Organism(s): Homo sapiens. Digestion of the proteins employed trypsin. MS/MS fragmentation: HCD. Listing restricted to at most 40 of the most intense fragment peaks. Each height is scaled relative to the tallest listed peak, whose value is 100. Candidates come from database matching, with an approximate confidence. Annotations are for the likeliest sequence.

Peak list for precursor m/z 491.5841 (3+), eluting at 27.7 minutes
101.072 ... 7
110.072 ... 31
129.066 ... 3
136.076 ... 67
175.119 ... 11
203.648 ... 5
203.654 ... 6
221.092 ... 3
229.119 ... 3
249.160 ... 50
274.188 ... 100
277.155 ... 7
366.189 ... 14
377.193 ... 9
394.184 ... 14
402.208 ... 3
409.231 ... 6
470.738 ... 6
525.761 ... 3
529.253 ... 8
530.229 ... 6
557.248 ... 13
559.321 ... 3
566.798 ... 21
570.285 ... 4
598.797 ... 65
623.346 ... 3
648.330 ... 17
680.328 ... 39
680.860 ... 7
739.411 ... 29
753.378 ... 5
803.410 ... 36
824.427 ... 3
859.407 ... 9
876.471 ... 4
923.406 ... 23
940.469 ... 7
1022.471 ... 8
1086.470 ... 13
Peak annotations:
- y(1), 175.119
- y(2), 274.188
- y(5), 559.321
- y(7), 803.410
- y(7)²⁺, 402.208
- y(8), 940.469
- y(8)²⁺, 470.738
- y(10)²⁺, 570.285
- y(11)²⁺, 598.797
- y(12)²⁺, 680.328
- b(2), 277.155
- y(7)-CH4SO, 739.411
- y(8)-CH4SO, 876.471
- y(9)-H2O²⁺, 525.761
- y(11)-CH4SO²⁺, 566.798
- y(12)-CH4SO²⁺, 648.330
- a(2), 249.160
- internal GA, 129.066
- internal YG, 221.092
- internal LD, 229.119
- internal GAQH, 394.184
- internal PM(ox)GLD, 530.229
- immonium Q, 101.072
- immonium H, 110.072
- immonium Y, 136.076
Matches:
  IYGAQHPM(ox)GLDVR (almost certain)
Mods: oxidation on M8
Explained intensity: 80%
Source protein: Zinc finger protein basonuclin-2 (BNC2, Q6ZN30)
Residues: 920-932
Protein's organism: Homo sapiens
Neutral mass: 1471.730 Da
Stretches of unproven order: A4-Q5, P7-M8, G9-D11